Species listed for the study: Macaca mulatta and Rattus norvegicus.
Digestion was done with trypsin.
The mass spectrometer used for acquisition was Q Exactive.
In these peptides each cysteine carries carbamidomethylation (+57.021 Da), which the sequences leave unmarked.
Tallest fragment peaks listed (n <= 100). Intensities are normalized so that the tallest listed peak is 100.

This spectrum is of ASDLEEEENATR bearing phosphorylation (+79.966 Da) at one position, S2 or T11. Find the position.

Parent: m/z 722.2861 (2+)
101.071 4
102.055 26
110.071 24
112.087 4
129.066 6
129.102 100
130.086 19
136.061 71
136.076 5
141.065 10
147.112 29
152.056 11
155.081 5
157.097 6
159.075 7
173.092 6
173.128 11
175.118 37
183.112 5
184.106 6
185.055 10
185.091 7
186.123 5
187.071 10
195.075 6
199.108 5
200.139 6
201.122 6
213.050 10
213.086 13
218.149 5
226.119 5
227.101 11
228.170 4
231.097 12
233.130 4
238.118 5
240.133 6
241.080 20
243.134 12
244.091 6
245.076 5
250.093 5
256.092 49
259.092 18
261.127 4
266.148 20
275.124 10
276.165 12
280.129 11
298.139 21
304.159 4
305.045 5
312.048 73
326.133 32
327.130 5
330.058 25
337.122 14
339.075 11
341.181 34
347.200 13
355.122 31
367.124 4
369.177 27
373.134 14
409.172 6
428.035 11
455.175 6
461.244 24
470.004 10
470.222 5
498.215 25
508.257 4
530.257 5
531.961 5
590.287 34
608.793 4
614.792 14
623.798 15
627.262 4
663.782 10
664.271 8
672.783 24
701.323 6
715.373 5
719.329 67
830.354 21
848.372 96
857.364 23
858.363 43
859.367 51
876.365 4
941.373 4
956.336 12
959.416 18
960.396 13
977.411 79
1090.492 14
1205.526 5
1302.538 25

The modification must be on S2, not on T11, to fit y6 at 719.329, y7 at 848.372 and y8 at 977.411. The modified site is S2, giving AS(ph)DLEEEENATR.

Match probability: 99%
Ions assigned: {"848.372": "y7", "977.411": "y8", "719.329": "y6", "256.092": "b3-H3PO4", "175.118": "y1", "590.287": "y5", "355.122": "internal EEN-H2O", "369.177": "b4-H3PO4", "102.055": "imm(E)", "498.215": "b5-H3PO4", "461.244": "y4", "830.354": "y7-H2O", "373.134": "internal EEN", "1090.492": "y9", "347.200": "y3", "960.396": "y8-NH3", "276.165": "y2", "141.065": "b2-H3PO4", "701.323": "y6-H2O", "1205.526": "y10", "112.087": "imm(R-NH3)", "627.262": "b6-H3PO4"}